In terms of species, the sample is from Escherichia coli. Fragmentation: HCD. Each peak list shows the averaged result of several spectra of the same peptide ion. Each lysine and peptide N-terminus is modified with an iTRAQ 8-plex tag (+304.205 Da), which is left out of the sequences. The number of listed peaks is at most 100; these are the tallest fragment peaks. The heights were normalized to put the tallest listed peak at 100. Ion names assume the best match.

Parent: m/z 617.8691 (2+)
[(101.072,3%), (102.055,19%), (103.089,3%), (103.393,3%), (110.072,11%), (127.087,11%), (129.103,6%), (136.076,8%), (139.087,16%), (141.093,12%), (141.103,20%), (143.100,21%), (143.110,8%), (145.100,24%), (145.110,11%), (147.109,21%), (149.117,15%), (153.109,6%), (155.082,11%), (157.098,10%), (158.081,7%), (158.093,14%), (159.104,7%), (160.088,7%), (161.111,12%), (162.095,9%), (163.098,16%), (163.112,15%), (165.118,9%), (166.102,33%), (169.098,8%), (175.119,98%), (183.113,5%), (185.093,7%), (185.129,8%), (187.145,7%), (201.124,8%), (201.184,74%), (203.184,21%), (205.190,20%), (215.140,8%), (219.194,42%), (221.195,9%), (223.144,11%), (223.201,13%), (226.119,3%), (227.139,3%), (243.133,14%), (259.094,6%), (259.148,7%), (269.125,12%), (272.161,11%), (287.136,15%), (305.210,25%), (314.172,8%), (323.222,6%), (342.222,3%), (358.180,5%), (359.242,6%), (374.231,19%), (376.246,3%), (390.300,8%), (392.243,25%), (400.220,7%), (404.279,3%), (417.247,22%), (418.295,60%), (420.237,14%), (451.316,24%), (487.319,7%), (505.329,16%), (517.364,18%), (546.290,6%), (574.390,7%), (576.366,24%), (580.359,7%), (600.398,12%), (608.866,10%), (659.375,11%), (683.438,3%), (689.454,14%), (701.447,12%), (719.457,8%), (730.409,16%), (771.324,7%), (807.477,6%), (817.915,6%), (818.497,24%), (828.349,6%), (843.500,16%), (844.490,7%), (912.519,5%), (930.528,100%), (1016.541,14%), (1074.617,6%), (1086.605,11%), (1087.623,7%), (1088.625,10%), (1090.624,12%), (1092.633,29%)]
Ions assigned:
102.055	imm. E
158.093	y1-NH3
175.119	y1
287.136	y2-NH3
305.210	intact tag
314.172	internal ALE
392.243	b1
400.220	y3-NH3
417.247	y3
487.319	b2-H2O
505.329	b2
546.290	y4
576.366	b3
608.866	precursor-H2O++
659.375	y5
689.454	b4
730.409	y6
818.497	b5
843.500	y7
844.490	y7 isotope
Match: SLALEIER (0.99)
Chemical formula: C47[13C]7H95N14[15N]O17; Theoretical neutral mass: 1233.7236 Da; Explained intensity: 26%; From protein: Regulator of sigma-E protease RseP (rseP, P0AEH1); Organism: Escherichia coli; Order not shown by the fragments: I6-E7